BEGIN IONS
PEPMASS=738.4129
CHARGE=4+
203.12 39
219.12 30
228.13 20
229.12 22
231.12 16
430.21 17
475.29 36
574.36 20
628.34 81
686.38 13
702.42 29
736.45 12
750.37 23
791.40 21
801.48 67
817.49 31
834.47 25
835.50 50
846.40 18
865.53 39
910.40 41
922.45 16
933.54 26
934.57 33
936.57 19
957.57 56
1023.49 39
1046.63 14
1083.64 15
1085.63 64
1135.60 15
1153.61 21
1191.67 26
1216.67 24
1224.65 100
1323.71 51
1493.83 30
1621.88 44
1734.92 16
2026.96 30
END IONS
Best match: FGNPARPINSVAVLGAGLMGAGVVQVSLQK, 90%
Elemental formula: C131H220N38O37S
Calculated monoisotopic mass: 2949.6222 Da
Mass error: +0.1 ppm
Explained intensity: 45%
Bond coverage: 12 of 29
Species: Nematostella vectensis
Precursor neutral mass: 2949.622 Da
Stretches of unproven order: F1-V11, L14-G15, A16-G17, G20-A21, G22-V23, S27-K30
Peaks accounted for:
475.29	y4
574.36	y5
702.42	y6
801.48	y7
957.57	y9
1085.63	y11
1216.67	y12
1153.61	b11
1224.65	b12
1323.71	b13
1493.83	b15
1621.88	b17
1135.60	b11-18
228.13	int(IN)

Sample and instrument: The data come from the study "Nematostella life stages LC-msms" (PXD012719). The analysed material came from Nematostella vectensis. Enzymatic digestion was performed using trypsin. Instrument: Q Exactive. Peaks come from MaxQuant's processed lists, in which most multiply charged fragments are given as 1+.